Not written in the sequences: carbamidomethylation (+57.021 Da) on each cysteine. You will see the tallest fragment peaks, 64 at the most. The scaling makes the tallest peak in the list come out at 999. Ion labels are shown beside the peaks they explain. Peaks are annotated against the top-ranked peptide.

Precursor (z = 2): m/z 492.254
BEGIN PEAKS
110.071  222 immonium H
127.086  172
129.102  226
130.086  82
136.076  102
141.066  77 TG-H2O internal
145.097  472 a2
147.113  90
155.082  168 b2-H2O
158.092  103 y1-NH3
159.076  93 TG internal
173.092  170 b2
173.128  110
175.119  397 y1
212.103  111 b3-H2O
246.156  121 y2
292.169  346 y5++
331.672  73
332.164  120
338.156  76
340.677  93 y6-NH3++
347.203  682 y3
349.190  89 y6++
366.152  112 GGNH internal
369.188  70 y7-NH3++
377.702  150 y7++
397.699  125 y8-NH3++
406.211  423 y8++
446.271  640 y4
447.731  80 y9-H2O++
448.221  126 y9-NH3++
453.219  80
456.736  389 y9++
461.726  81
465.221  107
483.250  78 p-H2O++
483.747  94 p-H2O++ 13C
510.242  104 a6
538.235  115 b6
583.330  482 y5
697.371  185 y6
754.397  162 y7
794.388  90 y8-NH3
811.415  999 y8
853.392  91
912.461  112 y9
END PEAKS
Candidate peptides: {"ATGGNHVTAR": "99%"}
Modifications: none; Explained intensity: 85%; Cleavages seen: 9 of 9; Protein's organism: Homo sapiens

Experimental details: Sample species: Homo sapiens. Recorded for this sample: clinical group: histologically normal; time: adult; material: gallbladder; extract: basic reversed-phase peptide fractionation; method: basic reversed-phase fractionation, LTQ Orbitrap Elite; fraction: 21. Tandem mass spectra were obtained by HCD.